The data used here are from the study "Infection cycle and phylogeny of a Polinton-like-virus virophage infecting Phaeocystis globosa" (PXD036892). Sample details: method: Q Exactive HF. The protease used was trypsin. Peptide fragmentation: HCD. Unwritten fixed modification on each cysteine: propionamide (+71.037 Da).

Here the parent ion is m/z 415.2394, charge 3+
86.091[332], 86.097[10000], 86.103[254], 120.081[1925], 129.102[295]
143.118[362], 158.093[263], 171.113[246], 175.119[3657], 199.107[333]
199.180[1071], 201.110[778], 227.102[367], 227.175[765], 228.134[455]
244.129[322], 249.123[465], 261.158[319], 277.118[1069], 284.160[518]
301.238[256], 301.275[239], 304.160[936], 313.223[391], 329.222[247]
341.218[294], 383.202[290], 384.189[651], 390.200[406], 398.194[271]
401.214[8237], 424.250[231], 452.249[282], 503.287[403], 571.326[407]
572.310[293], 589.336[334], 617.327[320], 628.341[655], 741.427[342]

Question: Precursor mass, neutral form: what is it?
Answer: That works out to 1242.696 Da: (m/z − 1.00728) × 3.

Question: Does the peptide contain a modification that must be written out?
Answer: Nope.

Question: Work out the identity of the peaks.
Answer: 175.119: y1+ +R | 304.160: y2+ +E | 401.214: y3+ +P | 201.110: y3++ | 571.326: y5+ +GI | 628.341: y6+ +G | 741.427: y7+ +L | 227.175: b2+ +LL | 503.287: b4+ +FE | 158.093: y1-NH3+ | 383.202: y3-H2O+ | 384.189: y3-NH3+ | 199.180: a2+ | 143.118: int LG-CO | 171.113: int LG | 199.107: int PE-CO | 227.102: int PE | 228.134: int LGG | 249.123: int FE-CO | 261.158: int LF | 277.118: int FE | 341.218: int LGGI | 390.200: int LFE | 86.097: imm L/I | 120.081: imm F

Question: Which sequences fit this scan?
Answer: LLFELGGIPER
Estimated probability: 0.99

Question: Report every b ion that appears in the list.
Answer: b2 and b4.